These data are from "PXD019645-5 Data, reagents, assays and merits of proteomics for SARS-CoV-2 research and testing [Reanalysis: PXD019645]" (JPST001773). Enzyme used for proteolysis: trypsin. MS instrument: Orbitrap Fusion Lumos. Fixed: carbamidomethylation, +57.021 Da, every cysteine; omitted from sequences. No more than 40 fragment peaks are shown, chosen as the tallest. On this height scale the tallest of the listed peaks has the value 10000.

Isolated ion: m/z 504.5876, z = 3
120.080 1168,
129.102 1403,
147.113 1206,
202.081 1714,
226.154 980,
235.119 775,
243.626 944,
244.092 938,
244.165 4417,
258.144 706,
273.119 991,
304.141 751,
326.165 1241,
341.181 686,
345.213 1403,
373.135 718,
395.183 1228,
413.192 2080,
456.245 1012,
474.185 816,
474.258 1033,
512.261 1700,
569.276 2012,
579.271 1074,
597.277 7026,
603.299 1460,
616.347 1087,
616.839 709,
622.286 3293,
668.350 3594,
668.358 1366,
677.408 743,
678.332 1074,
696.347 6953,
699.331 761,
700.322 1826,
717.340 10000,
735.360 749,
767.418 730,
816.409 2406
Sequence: SPHFQVVNEETPK 0.99
Mods: none
Elemental formula: C67H102N18O22
Theoretical neutral mass: 1510.7416 Da
Mass error: -0.4 ppm
Intensity explained: 76%
Bonds covered: 8 of 12
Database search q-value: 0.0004
Observed mass: 1510.741 Da
Residues the ladder does not order: S1-Q5
Labelled peaks: y1+ +K (147.113) | y2+ +P (244.165) | y3+ +T (345.213) | y4+ +E (474.258) | y5+ +E (603.299) | y6+ +N (717.340) | y7+ +V (816.409) | b5+ (597.277) | b6+ +V (696.347) | y1-H2O+ (129.102) | y2-H2O+ (226.154) | y4-H2O+ (456.245) | y6-H2O+ (699.331) | y6-NH3+ (700.322) | b3-H2O+ (304.141) | b5-H2O+ (579.271) | b6-H2O+ (678.332) | a6+ (668.350) | PH internal (235.119) | NE internal (244.092) | NEE internal (373.135) | HFQ internal (413.192) | NEET internal (474.185) | HFQV internal (512.261) | imm F (120.080)